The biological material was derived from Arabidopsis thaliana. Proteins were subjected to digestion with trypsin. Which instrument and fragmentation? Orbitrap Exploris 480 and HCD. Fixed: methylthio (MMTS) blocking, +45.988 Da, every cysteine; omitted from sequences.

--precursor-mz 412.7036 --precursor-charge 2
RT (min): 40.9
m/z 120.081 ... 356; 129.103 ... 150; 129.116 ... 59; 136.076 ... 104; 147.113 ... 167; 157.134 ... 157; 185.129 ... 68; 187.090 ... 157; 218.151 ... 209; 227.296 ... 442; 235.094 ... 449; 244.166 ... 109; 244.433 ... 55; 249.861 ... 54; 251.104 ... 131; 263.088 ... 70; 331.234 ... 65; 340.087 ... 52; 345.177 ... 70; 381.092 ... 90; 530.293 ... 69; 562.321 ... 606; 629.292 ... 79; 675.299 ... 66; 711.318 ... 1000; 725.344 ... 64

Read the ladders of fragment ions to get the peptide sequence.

With a charge of 2+, the precursor at m/z 412.7036 amounts to 823.393 Da as a neutral molecule.

For the y series, read from the C-terminus and start from water plus a proton (19.018):
y1 147.113: +128.095 = K
y2 218.151: +71.038 = A
y3 331.234: +113.083 = L/I
y? 562.321: +231.087 = a gap, left open
y? 711.318: +148.997 = C(+45.99)
Spacing between the final y ion and MH+: 113.08 = L/I

So far the sequence reads LC[gap 231.087]LAK, with masses in place of the unread parts. Leu and Ile weigh the same, so both are written L.

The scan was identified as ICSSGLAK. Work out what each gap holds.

231.087 Da is SSG, whose residues add up to 231.086.
The whole peptide comes to 823.393 Da, against 823.393 measured.

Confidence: 0.95
Ion assignments:
129.103 y1-H2O
147.113 y1
157.134 internal-LA-CO
185.129 internal-LA
218.151 y2
235.094 a2
263.088 b2
331.234 y3
345.177 internal-SSGL
381.092 internal-CSSG
562.321 y6
711.318 y7